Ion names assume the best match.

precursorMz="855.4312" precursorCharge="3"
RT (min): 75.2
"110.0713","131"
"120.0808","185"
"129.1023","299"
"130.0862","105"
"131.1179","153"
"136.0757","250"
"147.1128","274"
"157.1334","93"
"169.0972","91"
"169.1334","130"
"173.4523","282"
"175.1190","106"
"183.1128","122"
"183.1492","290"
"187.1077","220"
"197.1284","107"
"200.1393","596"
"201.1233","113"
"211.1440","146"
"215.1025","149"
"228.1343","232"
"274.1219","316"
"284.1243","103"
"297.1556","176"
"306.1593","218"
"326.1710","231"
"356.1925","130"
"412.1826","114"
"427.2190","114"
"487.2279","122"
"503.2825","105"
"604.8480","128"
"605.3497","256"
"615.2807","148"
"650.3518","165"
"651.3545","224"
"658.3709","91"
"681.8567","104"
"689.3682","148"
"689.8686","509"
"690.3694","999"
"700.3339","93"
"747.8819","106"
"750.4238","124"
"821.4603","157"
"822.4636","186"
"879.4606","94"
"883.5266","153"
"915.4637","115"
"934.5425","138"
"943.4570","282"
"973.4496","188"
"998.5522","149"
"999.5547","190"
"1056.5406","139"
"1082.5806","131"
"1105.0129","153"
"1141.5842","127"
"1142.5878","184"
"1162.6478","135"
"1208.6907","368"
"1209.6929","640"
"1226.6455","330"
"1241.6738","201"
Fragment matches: 147.1128 y(1), 615.2807 y(5), 943.4570 y(8), 1056.5406 y(9), 1226.6455 y(11), 274.1219 b(2), 700.3339 b(6), 129.1023 y(1)-H2O, 130.0862 y(1)-NH3, 200.1393 y(2)-H2O, 201.1233 y(2)-NH3, 879.4606 y(8)-CH4SO, 1162.6478 y(11)-CH4SO, 136.0757 imm. Y
Peptide candidates:
* IC[Carbamidomethyl]PVETPEGQNIGLINTLSM[Oxidation]YAK, probability 0.90
Modifications: carbamidomethylation on C2 and oxidation on M20
Chemical formula: C111H182N28O37S2
Share of listed intensity explained: 25%
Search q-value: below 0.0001
From protein: DNA-directed RNA polymerase subunit beta (rpoB, A0AA86AJL6)
Taxon: Sulfurospirillum multivorans
Residues the ladder does not order: I1-C2, P3-T6, P7-I12, G13-L14, N16-L18, S19-A22

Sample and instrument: Organisms in this study: Sulfurospirillum multivorans and Sulfurospirillum cavolei NBRC 109482. Sample conditions: material: cells; extract: crude extract, short SDS gel cleanup. Enzymatic digestion was performed using trypsin. Instrument: Orbitrap Fusion (fragmentation by HCD).